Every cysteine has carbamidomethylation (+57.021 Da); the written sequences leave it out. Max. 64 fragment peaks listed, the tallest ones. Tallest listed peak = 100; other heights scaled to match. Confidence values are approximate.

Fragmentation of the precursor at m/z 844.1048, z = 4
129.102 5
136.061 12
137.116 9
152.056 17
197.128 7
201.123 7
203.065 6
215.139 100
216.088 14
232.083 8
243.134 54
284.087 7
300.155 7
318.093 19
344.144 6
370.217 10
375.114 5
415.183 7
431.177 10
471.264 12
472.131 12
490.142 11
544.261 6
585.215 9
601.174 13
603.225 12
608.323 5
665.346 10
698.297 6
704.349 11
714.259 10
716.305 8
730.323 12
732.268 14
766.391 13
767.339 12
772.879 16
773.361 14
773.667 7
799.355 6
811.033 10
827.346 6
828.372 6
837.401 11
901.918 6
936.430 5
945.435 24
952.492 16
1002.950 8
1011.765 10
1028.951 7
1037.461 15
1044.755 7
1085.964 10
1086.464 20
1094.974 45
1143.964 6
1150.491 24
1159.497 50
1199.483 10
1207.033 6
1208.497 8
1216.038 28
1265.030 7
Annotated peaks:
m/z 370.217: y3 +SQK[Label:13C(6)15N(2)]
m/z 471.264: y4 +T
m/z 608.323: y5 +H
m/z 665.346: y6 +G
m/z 766.391: y7 +T
m/z 952.492: y9 +SV
m/z 704.349: y13++
m/z 772.879: y14++ +H
m/z 837.401: y15++ +E
m/z 901.918: y16++ +E
m/z 945.435: y17++ +S
m/z 1002.950: y18++ +D
m/z 1143.964: y20++ +DS[Phospho]
m/z 1265.030: y22++ +LE
m/z 243.134: b2 +LE
m/z 300.155: b3 +G
m/z 415.183: b4 +D
m/z 732.268: b7 +SDD
m/z 137.116: y1-H2O
m/z 936.430: y17-H2O++
m/z 1037.461: y19-H3PO4++
m/z 1094.974: y20-H3PO4++
m/z 1159.497: y21-H3PO4++
m/z 1199.483: y21-H2O++
m/z 1216.038: y22-H3PO4++
m/z 714.259: b7-H2O
m/z 827.346: b8-H2O
m/z 215.139: a2
m/z 201.123: internal VT
m/z 203.065: internal DS
m/z 318.093: internal DSD
m/z 344.144: internal DDL
m/z 375.114: internal GDSD
m/z 431.177: internal SDDL
Plausible peptides:
  LEGDSDDLLEDS[Phospho]DSEEHSR[Label:13C(6)15N(4)]SDSVTGHTSQK[Label:13C(6)15N(2)]: medium, 80%
  LEGDSDDLLEDSDS[Phospho]EEHSR[Label:13C(6)15N(4)]SDSVTGHTSQK[Label:13C(6)15N(2)]: very low, 15%
Too few site-determining ions to place the modification firmly.
Source protein: Dual E2 ubiquitin-conjugating enzyme/E3 ubiquitin-protein ligase BIRC6 (BIRC6, Q9NR09); Location: 469-498

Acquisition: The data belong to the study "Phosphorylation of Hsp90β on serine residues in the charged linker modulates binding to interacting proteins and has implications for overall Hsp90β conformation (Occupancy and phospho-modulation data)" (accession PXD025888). The sample was sourced from Homo sapiens. Acquired on Orbitrap Fusion.